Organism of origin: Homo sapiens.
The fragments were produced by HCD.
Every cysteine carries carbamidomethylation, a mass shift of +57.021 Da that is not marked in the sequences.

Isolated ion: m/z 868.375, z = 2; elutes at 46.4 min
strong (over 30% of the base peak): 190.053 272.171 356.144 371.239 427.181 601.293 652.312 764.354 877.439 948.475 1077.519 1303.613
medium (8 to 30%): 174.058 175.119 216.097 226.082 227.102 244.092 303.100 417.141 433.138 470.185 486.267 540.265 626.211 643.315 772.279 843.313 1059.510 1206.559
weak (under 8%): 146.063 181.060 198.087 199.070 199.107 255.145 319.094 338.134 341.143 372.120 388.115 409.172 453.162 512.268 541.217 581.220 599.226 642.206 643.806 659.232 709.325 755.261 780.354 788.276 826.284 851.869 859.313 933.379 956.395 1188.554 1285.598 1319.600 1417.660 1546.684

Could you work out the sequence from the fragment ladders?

For the precursor at m/z 868.375 in charge state 2+, the neutral mass is 1734.735 Da.

Series: y; read from: C-terminus; start: water plus a proton (19.018):
y1 175.119: +156.101 = R
y2 272.171: +97.052 = P
y3 371.239: +99.068 = V
y4 486.267: +115.028 = D
y5 601.293: +115.026 = D
y6 764.354: +163.061 = Y
y7 877.439: +113.085 = L/I
y8 948.475: +71.036 = A
y9 1077.519: +129.044 = E
y10 1206.559: +129.040 = E
y11 1303.613: +97.054 = P
y12 1417.660: +114.047 = N
Between the last y ion and the whole peptide (MH+): 318.08 = residues left unassigned

b ladder, read from the N-terminal end, beginning with a proton (1.007):
b1 190.053: +189.046 = M(+15.99) with the terminal +42.01
b2 319.094: +129.041 = E
b3 433.138: +114.044 = N
b5 659.232: +226.094 = a gap, perhaps E + P
b6 788.276: +129.044 = E
b7 859.313: +71.037 = A

The match is (ac)-M(ox)ENPEEAIYDDVPR (calculated mass 1734.741 Da). The mass differences alone cannot distinguish L from I.

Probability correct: 0.99
Identified fragments: 175.119 is y1+, 272.171 is y2+, 371.239 is y3+, 486.267 is y4+, 601.293 is y5+, 764.354 is y6+, 877.439 is y7+, 948.475 is y8+, 1077.519 is y9+, 1206.559 is y10+, 1303.613 is y11+, 652.312 is y11++, 1417.660 is y12+, 709.325 is y12++, 190.053 is b1+, 319.094 is b2+, 433.138 is b3+, 659.232 is b5+, 788.276 is b6+, 859.313 is b7+, 255.145 is y2-NH3+, 1059.510 is y9-H2O+, 1188.554 is y10-H2O+, 1285.598 is y11-H2O+, 642.206 is b5-NH3+, 199.107 is int(PE-CO), 216.097 is int(EN-CO), 226.082 is int(EN-H2O), 227.102 is int(PE), 244.092 is int(EN), 338.134 is int(PEE-H2O), 341.143 is int(ENP), 356.144 is int(PEE), 427.181 is int(PEEA), 470.185 is int(ENPE), 540.265 is int(PEEAI)